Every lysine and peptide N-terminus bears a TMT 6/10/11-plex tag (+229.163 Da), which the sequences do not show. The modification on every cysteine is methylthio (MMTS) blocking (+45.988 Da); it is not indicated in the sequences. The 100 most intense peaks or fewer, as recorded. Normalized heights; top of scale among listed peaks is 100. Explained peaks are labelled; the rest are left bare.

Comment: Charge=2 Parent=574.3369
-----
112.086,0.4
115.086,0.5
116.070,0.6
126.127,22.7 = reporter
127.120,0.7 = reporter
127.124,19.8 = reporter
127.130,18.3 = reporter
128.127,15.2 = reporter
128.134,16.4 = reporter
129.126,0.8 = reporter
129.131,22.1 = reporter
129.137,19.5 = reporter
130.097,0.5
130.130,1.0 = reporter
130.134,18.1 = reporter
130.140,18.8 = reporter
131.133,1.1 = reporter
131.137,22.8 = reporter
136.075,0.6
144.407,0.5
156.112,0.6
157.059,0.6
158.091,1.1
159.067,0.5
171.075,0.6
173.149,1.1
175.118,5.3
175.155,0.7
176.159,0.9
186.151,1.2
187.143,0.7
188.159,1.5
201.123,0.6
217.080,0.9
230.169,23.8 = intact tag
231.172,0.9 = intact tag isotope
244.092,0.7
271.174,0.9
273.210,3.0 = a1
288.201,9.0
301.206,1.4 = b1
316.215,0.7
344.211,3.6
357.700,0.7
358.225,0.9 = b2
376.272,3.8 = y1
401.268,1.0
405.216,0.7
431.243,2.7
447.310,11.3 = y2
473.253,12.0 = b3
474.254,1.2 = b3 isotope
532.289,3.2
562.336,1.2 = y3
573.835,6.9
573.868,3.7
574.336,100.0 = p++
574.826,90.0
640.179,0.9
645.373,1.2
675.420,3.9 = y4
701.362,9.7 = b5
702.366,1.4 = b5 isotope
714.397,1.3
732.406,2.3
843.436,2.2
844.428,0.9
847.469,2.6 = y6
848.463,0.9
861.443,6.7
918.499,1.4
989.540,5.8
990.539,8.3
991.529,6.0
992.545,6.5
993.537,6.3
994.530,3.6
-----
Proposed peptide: AGDIDAK - near certain
Modifications: only the fixed ones
Precursor mass error: -5.0 ppm
Intensity explained: 65%
Cleavages seen: 6 of 6
Order not shown by the fragments: none

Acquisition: The study covers Mus musculus and Rattus norvegicus. Digested with trypsin. Tandem mass spectra were obtained on Q Exactive HF.